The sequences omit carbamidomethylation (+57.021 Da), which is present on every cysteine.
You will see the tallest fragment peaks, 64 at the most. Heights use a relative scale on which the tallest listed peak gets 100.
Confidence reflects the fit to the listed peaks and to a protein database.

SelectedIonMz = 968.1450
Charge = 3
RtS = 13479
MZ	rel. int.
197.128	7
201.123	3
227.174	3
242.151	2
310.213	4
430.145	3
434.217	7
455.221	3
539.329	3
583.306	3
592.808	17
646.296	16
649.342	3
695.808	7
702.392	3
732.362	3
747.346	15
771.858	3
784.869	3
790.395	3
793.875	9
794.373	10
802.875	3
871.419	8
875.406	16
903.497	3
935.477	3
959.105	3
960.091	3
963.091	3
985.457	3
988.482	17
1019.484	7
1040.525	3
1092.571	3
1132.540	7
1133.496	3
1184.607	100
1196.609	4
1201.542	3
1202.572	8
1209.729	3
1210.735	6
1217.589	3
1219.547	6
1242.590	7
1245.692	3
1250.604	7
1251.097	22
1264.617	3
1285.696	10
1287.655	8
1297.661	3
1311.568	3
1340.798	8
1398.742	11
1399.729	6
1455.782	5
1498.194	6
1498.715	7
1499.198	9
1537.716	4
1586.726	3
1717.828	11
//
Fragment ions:
1184.61: y10
988.48: y8
592.81: y10 2+
875.41: y7
646.30: y5
747.35: y6
1398.74: y12
1717.83: b16
794.37: b15-H2O 2+ isotope
793.88: b15-H2O 2+
695.81: b13 2+
197.13: int PV
434.22: y3
1219.55: b11
310.21: int LPV
583.31: b5
985.46: b9
802.88: b15 2+
1586.73: b15-H2O
649.34: y11 2+
1201.54: b11-H2O
242.15: int IQ
First choice: KPEDLTADDFSNGLTLPVIQTPDMQR as its M+1 isotope
Reliability: probable
PTMs: none | Calculated mass: 2900.4226 Da | From protein: Cytoplasmic dynein 2 heavy chain 1 (DYNC2H1, Q8NCM8)

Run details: Taxonomy: Homo sapiens. Proteins were proteolysed with trypsin. Tandem mass spectra were obtained by HCD.